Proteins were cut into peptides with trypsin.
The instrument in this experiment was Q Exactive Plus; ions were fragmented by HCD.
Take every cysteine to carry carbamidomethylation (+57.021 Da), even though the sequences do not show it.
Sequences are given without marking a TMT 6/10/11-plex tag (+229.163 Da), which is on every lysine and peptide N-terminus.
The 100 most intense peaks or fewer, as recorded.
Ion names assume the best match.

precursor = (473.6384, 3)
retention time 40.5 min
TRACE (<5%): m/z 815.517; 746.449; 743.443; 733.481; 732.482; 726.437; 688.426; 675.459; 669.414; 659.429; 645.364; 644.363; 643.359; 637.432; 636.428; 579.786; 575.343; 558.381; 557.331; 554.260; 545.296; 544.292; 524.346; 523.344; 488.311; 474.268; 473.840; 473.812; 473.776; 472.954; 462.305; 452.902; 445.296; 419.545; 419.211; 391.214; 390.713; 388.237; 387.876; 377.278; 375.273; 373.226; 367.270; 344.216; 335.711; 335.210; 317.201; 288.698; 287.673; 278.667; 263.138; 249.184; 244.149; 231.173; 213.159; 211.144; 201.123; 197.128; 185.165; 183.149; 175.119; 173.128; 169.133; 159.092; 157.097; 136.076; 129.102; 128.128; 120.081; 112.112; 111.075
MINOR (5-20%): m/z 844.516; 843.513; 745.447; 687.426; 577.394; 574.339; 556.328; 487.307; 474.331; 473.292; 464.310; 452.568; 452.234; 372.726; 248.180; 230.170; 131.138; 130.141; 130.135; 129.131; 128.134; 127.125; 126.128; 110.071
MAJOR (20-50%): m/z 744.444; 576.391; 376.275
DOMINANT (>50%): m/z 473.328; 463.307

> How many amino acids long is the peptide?
A total of 10 residues.

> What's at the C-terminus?
Lysine (K).

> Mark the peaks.
reporter 126.128 | reporter 127.125 | reporter 128.128 | reporter 128.134 | internal GV-CO 129.102 | reporter 129.131 | reporter 130.135 | reporter 130.141 | reporter 131.138 | internal GV 157.097 | internal SL-CO 173.128 | internal VL-CO 185.165 | internal SL 201.123 | internal VL 213.159 | tag ion 230.170 | tag ion iso1 231.173 | y3++ 288.698 | b1 317.201 | y1 376.275 | y1 iso1 377.278 | b2 388.237 | y2-H2O 445.296 | y2 463.307 | y2 iso1 464.310 | b3 487.307 | b3 iso1 488.311 | b4-H2O 556.328 | b4-H2O iso1 557.331 | y3-H2O 558.381 | b4 574.339 | b4 iso1 575.343 | y3 576.391 | y3 iso1 577.394 | a5 659.429 | b5-H2O 669.414 | y4 675.459 | b5 687.426 | b5 iso1 688.426 | b6-H2O 726.437 | y5 732.482 | y5 iso1 733.481 | b6 744.444 | b6 iso1 745.447 | b6 iso2 746.449 | a7 815.517 | b7 843.513 | b7 iso1 844.516

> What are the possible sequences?
#1 SAVSLGVLSK (99%)

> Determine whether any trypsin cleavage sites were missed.
Zero.

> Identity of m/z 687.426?
m/z: 687.426 | Ion: b5 | Description: the first 5 residues (SAVSL), charge 1+

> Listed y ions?
y1, y2, y3, y4 and y5.